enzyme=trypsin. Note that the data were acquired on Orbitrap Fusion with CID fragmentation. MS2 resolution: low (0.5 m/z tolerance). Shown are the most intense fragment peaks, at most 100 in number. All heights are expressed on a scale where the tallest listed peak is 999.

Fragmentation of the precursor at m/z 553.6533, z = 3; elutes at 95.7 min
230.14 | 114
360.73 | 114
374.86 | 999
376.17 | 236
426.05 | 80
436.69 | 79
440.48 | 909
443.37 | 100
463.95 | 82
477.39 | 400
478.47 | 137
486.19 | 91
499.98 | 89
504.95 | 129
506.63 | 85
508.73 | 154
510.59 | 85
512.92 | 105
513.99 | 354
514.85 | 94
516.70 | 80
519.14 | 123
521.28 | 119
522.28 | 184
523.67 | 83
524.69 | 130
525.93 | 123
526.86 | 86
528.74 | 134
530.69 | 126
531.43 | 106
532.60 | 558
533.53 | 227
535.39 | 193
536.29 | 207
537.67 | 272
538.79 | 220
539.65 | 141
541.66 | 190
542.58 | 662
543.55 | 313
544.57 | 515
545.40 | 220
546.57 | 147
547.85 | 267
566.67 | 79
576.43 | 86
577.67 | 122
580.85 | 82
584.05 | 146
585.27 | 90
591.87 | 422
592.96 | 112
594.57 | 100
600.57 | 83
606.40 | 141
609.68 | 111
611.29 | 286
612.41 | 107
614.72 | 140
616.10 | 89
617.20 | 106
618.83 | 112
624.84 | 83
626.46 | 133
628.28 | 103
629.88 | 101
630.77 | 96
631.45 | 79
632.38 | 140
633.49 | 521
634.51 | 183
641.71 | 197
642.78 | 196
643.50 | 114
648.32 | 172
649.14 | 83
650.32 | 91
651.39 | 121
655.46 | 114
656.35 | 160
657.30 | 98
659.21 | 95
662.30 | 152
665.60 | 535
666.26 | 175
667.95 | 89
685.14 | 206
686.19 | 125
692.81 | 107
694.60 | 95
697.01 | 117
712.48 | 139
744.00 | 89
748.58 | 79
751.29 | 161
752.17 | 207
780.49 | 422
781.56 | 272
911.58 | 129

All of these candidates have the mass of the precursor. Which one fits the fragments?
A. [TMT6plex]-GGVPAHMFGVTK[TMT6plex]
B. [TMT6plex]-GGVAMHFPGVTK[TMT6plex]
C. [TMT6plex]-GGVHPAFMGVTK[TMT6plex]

Answer A: [TMT6plex]-GGVPAHMFGVTK[TMT6plex].

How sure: 0.99
Assigned peaks: b6^2 374.86; b7^2 440.48; b9^2 542.58; y4 633.49; b10^2 591.87; y5 780.49; y2 477.39; b8^2 513.99; b5 611.29; y5+i 781.56; y1 376.17; y4+i 634.51; y2+i 478.47; y6 911.58; b5+i 612.41; b3 443.37; y3 576.43; b6 748.58